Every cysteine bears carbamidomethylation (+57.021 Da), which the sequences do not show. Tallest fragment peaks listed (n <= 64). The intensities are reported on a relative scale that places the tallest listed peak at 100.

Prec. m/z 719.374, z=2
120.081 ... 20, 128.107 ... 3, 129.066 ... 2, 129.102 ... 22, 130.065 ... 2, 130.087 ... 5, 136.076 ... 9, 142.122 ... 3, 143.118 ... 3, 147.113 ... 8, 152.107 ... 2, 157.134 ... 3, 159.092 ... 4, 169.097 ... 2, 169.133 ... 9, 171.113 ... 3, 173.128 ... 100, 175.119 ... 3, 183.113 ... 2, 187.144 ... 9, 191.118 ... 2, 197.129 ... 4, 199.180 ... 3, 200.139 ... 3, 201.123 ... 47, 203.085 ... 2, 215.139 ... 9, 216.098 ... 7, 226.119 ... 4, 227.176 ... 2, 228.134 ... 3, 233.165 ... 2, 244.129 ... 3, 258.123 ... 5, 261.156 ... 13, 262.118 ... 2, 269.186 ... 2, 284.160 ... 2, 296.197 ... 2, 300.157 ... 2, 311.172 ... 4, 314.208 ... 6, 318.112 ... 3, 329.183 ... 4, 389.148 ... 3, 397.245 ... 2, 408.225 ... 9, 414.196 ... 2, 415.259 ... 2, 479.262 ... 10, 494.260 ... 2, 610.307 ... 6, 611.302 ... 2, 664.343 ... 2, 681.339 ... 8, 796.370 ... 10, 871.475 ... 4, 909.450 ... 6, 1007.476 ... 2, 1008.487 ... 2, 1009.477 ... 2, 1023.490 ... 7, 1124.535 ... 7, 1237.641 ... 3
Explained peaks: 120.081: imm(F), 129.102: y1-H2O, 130.087: y1-NH3, 147.113: y1, 173.128: a2, 183.113: b2-H2O, 187.144: internal LT-CO, 197.129: internal LT-H2O, 199.180: internal IL-CO, 200.139: internal NL-CO, 201.123: b2, 203.085: internal AM, 215.139: internal LT, 216.098: internal TN, 227.176: internal IL, 228.134: internal NL, 244.129: y2-NH3, 261.156: y2, 262.118: internal FN, 296.197: b3-H2O, 300.157: internal LDA, 311.172: internal LTN-H2O, 314.208: b3, 318.112: internal DAM, 329.183: internal LTN, 389.148: internal DAMA, 397.245: b4-H2O, 408.225: y3, 414.196: internal NLDA, 415.259: b4, 479.262: y4, 610.307: y5, 681.339: y6, 796.370: y7, 909.450: y8, 1023.490: y9, 1124.535: y10, 1237.641: y11
Candidate: SILTNLDAMAFNK, confident
Modifications: none | Elemental formula: C63H104N16O20S | Monoisotopic mass: 1436.7334 Da | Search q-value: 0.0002 | Protein match: Beta-hexosaminidase (HEXB, F1NTQ2) | Protein positions: 218-230

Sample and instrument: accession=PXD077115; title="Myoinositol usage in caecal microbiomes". Organism: Gallus gallus. The sample: material: enrichment culture cell pellet from caecal digesta; treatment: 13C-labelled myo-inositol, 1 mM; dose: 1 mM; time: 8 hour incubation; medium: anaerobic minimal medium, 39 °C. Proteins were digested with trypsin. Instrument and fragmentation method: Q Exactive HF, HCD.